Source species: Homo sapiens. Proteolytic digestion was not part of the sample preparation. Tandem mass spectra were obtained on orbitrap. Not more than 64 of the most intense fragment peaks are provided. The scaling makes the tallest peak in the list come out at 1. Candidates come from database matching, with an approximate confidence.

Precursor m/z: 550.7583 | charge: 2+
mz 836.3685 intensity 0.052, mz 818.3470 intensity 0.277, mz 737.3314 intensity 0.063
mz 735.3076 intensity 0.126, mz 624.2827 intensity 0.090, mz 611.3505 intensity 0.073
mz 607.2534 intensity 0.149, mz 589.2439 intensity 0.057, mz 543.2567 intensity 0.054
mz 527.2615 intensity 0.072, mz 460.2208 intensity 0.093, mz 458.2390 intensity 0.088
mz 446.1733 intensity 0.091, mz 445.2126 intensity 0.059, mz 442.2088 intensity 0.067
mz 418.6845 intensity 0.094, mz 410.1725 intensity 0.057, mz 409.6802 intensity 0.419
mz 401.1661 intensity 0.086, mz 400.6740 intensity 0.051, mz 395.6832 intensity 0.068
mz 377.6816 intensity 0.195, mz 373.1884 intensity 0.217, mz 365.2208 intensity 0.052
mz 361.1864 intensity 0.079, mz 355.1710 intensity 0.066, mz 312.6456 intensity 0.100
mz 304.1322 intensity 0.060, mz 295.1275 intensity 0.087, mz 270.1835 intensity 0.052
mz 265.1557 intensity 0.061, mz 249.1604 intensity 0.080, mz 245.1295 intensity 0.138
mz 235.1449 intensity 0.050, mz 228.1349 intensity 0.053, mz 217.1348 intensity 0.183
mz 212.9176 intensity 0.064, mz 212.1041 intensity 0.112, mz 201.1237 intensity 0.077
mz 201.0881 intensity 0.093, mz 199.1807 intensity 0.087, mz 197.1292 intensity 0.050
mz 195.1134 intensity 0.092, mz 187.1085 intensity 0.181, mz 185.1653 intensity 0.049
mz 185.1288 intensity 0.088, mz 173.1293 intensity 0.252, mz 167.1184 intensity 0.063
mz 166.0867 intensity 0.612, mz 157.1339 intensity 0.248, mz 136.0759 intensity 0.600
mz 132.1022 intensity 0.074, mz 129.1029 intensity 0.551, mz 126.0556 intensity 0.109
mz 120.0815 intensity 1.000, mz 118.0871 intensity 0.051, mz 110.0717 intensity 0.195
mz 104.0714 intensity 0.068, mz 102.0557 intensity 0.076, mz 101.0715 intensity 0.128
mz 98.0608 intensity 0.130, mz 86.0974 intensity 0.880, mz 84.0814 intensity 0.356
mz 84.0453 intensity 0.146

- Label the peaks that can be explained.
  166.09 [y1 +F]; 265.16 [y2 +V]; 245.13 [b2 +PF]; 373.19 [b3 +Q]; 460.22 [b4 +S]; 607.25 [b5 +M(+15.99)]; 836.37 [b7 +QT]; 442.21 [b4-18]; 543.26 [b5-64]; 589.24 [b5-18]; 818.35 [b7-18]; 217.13 [a2]; 84.05 [immonium Q-17]; 101.07 [immonium Q]; 120.08 [immonium F]

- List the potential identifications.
  PFQSM(+15.99)QTVF (prob. 99%)

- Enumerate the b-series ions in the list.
  b2, b3, b4, b5 and b7.